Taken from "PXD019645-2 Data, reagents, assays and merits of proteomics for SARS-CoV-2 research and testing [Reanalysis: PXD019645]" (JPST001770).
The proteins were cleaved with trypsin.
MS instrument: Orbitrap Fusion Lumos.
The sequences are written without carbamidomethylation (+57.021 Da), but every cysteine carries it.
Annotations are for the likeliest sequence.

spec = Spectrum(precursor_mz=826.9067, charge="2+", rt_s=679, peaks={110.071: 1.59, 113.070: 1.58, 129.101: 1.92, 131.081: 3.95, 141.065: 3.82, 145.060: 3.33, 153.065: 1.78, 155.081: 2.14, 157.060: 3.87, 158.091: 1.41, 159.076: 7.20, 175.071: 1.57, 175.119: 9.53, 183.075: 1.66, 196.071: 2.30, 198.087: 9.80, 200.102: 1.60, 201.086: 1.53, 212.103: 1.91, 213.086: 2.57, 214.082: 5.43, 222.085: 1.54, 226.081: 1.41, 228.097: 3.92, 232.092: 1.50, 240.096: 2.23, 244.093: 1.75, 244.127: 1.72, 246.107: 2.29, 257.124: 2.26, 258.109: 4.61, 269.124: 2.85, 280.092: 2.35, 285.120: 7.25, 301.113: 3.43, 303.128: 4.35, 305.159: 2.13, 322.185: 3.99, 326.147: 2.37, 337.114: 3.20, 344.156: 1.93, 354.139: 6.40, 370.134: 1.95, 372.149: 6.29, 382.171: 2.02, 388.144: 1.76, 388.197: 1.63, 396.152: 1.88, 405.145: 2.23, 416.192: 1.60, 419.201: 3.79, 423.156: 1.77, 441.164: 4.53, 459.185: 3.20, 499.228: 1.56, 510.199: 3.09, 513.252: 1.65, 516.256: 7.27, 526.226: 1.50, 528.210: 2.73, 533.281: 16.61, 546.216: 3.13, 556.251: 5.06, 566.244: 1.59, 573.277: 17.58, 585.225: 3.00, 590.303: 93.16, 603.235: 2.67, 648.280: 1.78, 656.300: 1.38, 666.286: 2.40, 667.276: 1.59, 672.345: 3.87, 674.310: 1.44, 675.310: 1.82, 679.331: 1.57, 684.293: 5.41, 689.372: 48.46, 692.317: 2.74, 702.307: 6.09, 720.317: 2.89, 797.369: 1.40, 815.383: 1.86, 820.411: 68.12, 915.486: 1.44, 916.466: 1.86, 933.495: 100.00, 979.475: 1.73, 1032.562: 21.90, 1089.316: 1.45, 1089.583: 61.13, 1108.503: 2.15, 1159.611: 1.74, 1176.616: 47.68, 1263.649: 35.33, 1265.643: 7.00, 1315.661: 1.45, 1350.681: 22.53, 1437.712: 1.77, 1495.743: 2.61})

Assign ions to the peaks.
175.12 y1 +R, 322.19 y2 +F, 533.28 y4 +PN, 590.30 y5 +G, 689.37 y6 +V, 820.41 y7 +M, 933.50 y8 +L, 1032.56 y9 +V, 1089.58 y10 +G, 1176.62 y11 +S, 1263.65 y12 +S, 1350.68 y13 +S, 1437.71 y14 +S, 159.08 b2 +GT, 303.13 b4 +GS, 720.32 b9, 158.09 y1-17, 305.16 y2-17, 419.20 y3-17, 516.26 y4-17, 573.28 y5-17, 672.35 y6-17, 916.47 y8-17, 141.07 b2-18, 198.09 b3-18, 285.12 b4-18, 372.15 b5-18, 459.19 b6-18, 546.22 b7-18, 603.24 b8-18, 702.31 b9-18, 815.38 b10-18, 131.08 a2, 692.32 a9, 145.06 GS internal, 155.08 GP internal, 157.06 SS-18 internal, 175.07 SS internal, 212.10 PN internal, 214.08 GSS-18 internal, 228.10 TGS-18 internal, 232.09 GSS internal, 244.13 SGV internal, 246.11 TGS internal, 269.12 GPN internal, 416.19 GPNF internal

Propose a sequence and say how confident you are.
GTGSSSSGVLMVGPNFR (firm, 99%)

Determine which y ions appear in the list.
y1, y2, y4, y5, y6, y7, y8, y9, y10, y11, y12, y13 and y14.

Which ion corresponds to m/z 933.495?
m/z 933.495: y8, the last 8 residues (LMVGPNFR), charge 1+.